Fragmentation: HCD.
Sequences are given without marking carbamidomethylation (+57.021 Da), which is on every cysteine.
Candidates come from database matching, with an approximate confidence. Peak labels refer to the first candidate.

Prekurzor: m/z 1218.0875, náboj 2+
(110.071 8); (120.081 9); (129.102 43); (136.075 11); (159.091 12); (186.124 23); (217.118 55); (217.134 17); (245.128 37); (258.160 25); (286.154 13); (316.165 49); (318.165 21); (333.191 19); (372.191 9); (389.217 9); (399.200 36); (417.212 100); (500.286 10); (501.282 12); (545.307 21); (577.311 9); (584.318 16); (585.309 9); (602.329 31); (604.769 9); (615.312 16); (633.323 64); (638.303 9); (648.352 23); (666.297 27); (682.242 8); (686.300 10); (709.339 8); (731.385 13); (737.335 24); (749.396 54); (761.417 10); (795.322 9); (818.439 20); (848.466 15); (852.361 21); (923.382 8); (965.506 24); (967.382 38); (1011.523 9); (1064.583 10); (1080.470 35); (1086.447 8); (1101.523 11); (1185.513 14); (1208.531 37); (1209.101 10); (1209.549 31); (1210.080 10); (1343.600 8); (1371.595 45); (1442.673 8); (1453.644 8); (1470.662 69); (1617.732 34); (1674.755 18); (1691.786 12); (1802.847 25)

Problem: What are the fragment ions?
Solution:
mz,ion
217.118,y2 +PT
318.165,y3 +T
633.323,y6 +PFA
761.417,y7 +K
818.439,y8 +G
965.506,y9 +F
1064.583,y10 +V
286.154,b2 +WV
666.297,b6
737.335,b7 +A
852.361,b8 +D
967.382,b9 +D
1080.470,b10 +I
1208.531,b11 +Q
604.769,b11++
1371.595,b12 +Y
686.300,b12++
1470.662,b13 +V
1617.732,b14 +F
1674.755,b15 +G
1802.847,b16 +K
615.312,y6-H2O
1453.644,b13-NH3
1101.523,b20-NH3++
258.160,a2
638.303,a6
709.339,a7
1343.600,a12
1442.673,a13
186.124,int. GK
217.134,int. PF-CO
245.128,int. PF
316.165,int. PFA
333.191,int. FGK
417.212,int. PFAT
110.071,H immonium
120.081,F immonium
136.075,Y immonium
159.091,W immonium

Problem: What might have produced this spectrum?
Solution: WVGADHADDIQYVFGKPFATPT (prob. 99%)

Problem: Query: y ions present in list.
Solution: y2, y3, y6, y7, y8, y9 and y10.

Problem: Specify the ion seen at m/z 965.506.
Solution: The annotation at m/z 965.506 is y9, which stands for the last 9 residues (FGKPFATPT), charge 1+.